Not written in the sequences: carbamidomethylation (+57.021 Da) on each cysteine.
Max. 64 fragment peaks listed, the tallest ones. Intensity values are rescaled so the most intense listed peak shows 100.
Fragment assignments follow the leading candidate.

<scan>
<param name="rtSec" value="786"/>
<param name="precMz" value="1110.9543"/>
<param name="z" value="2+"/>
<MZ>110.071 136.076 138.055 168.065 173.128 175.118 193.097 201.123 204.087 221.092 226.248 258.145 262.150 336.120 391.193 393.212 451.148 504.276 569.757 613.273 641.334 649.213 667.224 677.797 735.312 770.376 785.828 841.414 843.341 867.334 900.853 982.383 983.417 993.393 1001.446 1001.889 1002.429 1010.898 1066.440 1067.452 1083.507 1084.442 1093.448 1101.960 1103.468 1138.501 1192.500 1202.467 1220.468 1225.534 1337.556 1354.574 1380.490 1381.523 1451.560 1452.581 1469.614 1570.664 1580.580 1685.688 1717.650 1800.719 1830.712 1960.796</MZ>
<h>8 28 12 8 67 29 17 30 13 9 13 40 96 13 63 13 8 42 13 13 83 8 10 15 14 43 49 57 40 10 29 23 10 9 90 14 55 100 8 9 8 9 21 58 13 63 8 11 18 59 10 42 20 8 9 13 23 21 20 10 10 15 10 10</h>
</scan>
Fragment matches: H immonium 110.071, Y immonium 136.076, a(2) 173.128, y(1) 175.118, internal-GY-CO 193.097, b(2) 201.123, internal-GY 221.092, b(3) 258.145, y(2) 262.150, internal-GYD 336.120, y(3) 391.193, internal-GYDD 451.148, y(4) 504.276, y(9)²⁺ 569.757, y(10)²⁺ 613.273, y(5) 641.334, y(11)²⁺ 677.797, y(12)²⁺ 735.312, y(6) 770.376, y(13)²⁺ 785.828, y(7) 841.414, y(14)²⁺ 843.341, b(8) 867.334, y(15)²⁺ 900.853, y(16)²⁺ 982.383, y(8) 1001.446, y(17)-H2O²⁺ 1001.889, y(17)²⁺ 1010.898, y(18)²⁺ 1067.452, parent-H2O²⁺ 1101.960, y(9) 1138.501, b(11)-H2O 1202.467, b(11) 1220.468, y(10) 1225.534, y(11)-NH3 1337.556, y(11) 1354.574, b(12) 1380.490, y(12)-NH3 1452.581, y(12) 1469.614, y(13) 1570.664, b(14) 1580.580, y(14) 1685.688, b(15) 1717.650, y(15) 1800.719, b(16) 1830.712
Likeliest peptide: SIGYDDTDESHCAEHIESR
Reliability: firm, 99%
Next best: -
Modified residues: only the fixed ones
Elemental formula: C89H133N27O38S
Share of listed intensity explained: 86%
Cleavages seen: 18 of 18
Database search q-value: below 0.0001
Protein match: Perilipin-2 (PLIN2, Q99541)
Neutral mass: 2219.894 Da

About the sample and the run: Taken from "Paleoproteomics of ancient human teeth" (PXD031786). Taxonomy: Homo sapiens. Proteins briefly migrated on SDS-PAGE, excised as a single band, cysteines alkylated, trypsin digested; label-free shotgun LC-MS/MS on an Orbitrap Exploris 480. Experimental condition: material: ancient tooth. Enzyme used for proteolysis: trypsin. Instrument for these spectra: Orbitrap Exploris 480.